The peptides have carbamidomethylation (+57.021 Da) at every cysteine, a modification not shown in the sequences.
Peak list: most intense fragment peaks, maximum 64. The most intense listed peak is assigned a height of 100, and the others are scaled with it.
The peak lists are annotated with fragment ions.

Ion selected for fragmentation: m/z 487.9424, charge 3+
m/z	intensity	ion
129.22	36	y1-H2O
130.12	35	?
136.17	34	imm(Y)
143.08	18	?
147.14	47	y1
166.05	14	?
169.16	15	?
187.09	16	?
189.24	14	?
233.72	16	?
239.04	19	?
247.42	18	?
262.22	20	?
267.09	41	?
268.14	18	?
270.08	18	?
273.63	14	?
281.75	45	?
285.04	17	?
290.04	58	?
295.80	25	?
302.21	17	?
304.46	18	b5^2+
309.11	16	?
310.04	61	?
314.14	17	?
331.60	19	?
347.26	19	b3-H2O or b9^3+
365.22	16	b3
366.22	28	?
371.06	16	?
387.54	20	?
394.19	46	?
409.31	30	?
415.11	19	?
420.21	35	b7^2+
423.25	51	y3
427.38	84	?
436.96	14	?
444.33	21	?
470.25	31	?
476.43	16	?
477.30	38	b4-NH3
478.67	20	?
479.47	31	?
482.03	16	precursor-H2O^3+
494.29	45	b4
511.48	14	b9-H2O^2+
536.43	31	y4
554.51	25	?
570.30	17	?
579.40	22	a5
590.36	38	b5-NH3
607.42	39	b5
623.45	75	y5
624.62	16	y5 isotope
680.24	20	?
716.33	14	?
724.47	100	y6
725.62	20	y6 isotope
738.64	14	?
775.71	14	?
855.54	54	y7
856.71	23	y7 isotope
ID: KVHEIMTSLIYK (confidence 65%); KVHEIMTSLLYK (confidence 35%)

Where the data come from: The biological source of the sample is Methylorubrum extorquens PA1. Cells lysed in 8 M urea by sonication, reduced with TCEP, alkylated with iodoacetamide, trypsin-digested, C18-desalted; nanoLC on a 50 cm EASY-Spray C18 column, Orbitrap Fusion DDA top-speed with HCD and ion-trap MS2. Conditions of this sample: strain: PA1; material: bacterial cells; setting: in planta (Arabidopsis thaliana phyllosphere). Protease for the digest: trypsin. These are HCD spectra acquired on Orbitrap Fusion. Fragment tolerance: 0.5 m/z.